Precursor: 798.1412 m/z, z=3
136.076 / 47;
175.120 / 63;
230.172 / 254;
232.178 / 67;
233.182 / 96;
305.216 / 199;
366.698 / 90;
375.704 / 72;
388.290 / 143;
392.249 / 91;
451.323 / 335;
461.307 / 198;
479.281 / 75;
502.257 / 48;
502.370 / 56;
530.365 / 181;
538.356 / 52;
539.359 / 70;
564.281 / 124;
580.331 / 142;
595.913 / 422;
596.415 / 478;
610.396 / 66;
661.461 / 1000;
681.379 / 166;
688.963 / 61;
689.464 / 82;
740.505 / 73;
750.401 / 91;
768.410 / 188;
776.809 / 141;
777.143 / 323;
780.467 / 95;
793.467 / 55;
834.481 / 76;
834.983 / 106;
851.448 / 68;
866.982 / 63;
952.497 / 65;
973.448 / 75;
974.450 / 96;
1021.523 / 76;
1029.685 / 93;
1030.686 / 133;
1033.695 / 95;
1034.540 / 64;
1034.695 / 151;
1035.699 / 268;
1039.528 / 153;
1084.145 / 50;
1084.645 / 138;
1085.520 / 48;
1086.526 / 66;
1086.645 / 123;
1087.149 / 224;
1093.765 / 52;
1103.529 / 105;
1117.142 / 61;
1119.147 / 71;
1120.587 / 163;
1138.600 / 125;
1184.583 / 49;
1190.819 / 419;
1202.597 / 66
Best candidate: [TMTpro]-SSTTSM[Oxidation]TSVPK[TMTpro]PLK[TMTpro] [almost certain]
PTMs: a TMTpro tag on the N-terminus, oxidation on M6, a TMTpro tag on K11 and a TMTpro tag on K14
Molecular formula: C86[13C]21H185N19[15N]6O32S
Calculated monoisotopic mass: 2391.3865 Da
Share of listed intensity explained: 56%
Cleavages seen: 11 of 13
Protein match: 26S proteasome non-ATPase regulatory subunit 2 (Psmd2, Q8VDM4)
Organism: Mus musculus
Precursor neutral mass: 2391.402 Da
Residues the ladder does not order: M6-T7, P12-L13
Identified fragments:
mz,ion
661.461,y3
596.415,y5(2+)+i
595.913,y5(2+)
1190.819,y5
451.323,y1
777.143,parent-CH4SO(3+)+i
305.216,cleaved tag
768.410,b5
681.379,b4
1039.528,b8-CH4SO
580.331,b3
776.809,parent-CH4SO(3+)
1138.600,b9-CH4SO
1103.529,b8
750.401,b5-H2O
392.249,b1
689.464,y7(2+)+i
479.281,b2
740.505,PK[TMTpro]PL internal
851.448,b6-CH4SO
1202.597,b9
952.497,b7-CH4SO
688.963,y7(2+)
1093.765,y4
1184.583,b9-H2O
1085.520,b8-H2O

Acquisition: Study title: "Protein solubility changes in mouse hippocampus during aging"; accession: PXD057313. Sample: Mus musculus. The sample: run type: fraction series; material: hippocampus; fraction: 20. Enzyme used for proteolysis: trypsin. Mass spectrometer Orbitrap Exploris 480, fragmentation HCD.